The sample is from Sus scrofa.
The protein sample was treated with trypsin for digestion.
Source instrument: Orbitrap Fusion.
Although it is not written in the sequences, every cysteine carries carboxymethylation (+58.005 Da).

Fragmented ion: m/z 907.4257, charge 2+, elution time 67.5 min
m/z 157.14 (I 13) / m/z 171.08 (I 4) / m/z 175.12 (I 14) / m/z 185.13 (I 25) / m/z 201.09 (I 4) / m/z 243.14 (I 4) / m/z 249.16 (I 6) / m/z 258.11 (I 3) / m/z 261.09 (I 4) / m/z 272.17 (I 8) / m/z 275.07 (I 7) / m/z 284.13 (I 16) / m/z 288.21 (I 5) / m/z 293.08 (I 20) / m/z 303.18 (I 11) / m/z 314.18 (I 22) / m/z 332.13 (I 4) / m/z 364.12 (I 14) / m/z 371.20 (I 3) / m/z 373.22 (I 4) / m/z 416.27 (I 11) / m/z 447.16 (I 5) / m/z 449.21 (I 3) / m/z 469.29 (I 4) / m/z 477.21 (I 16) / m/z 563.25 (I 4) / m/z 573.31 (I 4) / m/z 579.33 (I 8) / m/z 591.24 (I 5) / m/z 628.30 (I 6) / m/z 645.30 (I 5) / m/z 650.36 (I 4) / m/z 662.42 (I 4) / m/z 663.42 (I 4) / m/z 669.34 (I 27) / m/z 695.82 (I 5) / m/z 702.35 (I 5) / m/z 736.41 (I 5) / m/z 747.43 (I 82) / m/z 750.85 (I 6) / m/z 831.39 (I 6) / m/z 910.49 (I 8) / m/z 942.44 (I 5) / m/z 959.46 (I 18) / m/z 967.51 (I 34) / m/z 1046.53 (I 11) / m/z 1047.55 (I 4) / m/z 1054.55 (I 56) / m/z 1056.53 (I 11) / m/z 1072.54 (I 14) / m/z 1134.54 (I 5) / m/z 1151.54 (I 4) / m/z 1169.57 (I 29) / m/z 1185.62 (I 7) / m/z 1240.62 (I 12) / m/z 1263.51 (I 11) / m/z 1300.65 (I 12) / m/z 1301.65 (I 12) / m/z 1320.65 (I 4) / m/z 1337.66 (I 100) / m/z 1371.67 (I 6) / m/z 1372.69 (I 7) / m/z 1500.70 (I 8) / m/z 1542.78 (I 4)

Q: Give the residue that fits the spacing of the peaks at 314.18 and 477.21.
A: A difference of 163.03 is observed; it matches methionine (M) with dioxidation, residue mass 163.03.

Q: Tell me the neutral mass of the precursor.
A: Taking the proton mass 1.00728 off the m/z and then multiplying by 2 gives 1812.837 Da.

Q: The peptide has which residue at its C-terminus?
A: Residue: arginine (R).

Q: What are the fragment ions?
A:
- y1 +R, 175.12
- y3 +GA, 303.18
- y4 +L, 416.27
- y5 +Y, 579.33
- y7 +PA, 747.43
- y8 +Y, 910.49
- y9 +G, 967.51
- y10 +S, 1054.55
- y11 +D, 1169.57
- y12 +A, 1240.62
- y13 +P, 1337.66
- y13²⁺, 669.34
- y14 +M(+31.99), 1500.70
- y14²⁺, 750.85
- b2 +LA, 185.13
- b3 +E, 314.18
- b4 +M(+31.99), 477.21
- b6 +PA, 645.30
- y13-NH3, 1320.65
- a2, 157.14
- a4, 449.21
- internal-AE, 201.09
- internal-M(+31.99)P, 261.09
- internal-EM(+31.99)-H2O, 275.07
- internal-PAD, 284.13
- internal-EM(+31.99), 293.08
- internal-M(+31.99)PA, 332.13
- internal-AEM(+31.99), 364.12
- internal-M(+31.99)PAD, 447.16
- internal-PAYLGA, 573.31

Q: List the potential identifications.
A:
1. LAEM(+31.99)PADSGYPAYLGAR, 90%